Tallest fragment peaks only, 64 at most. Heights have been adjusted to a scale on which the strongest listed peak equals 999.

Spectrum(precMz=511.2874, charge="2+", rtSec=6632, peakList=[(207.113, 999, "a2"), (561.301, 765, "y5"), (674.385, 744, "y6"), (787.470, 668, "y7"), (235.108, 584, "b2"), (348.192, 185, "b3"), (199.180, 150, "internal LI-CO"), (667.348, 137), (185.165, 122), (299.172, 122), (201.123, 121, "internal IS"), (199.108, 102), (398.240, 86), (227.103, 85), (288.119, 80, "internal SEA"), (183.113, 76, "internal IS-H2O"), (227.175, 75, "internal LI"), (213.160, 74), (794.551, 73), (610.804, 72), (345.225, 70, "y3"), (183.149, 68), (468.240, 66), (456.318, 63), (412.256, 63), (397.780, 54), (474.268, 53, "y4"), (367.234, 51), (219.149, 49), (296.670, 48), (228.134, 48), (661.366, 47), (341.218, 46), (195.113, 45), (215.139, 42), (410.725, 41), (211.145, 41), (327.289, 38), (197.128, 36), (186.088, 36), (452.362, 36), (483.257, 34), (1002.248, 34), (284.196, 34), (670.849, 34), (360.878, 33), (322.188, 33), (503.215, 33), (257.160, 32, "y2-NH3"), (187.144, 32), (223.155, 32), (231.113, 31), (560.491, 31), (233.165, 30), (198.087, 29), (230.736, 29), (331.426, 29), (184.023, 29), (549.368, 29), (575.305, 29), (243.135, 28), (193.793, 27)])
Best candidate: SFLISEAVR
Certainty: confident
Could also be: nothing close
Modified residues: none; Theoretical neutral mass: 1020.5604 Da; Bonds covered: 5 of 8; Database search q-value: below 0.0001; Stretches of unproven order: S1-F2, A7-R9

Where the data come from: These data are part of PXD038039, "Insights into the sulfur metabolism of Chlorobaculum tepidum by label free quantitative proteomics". The sample was prepared from Chlorobaculum tepidum TLS. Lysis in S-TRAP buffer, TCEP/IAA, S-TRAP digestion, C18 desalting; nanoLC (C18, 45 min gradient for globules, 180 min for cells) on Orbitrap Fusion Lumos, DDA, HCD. The proteins underwent trypsin digestion. Peptide fragmentation: HCD.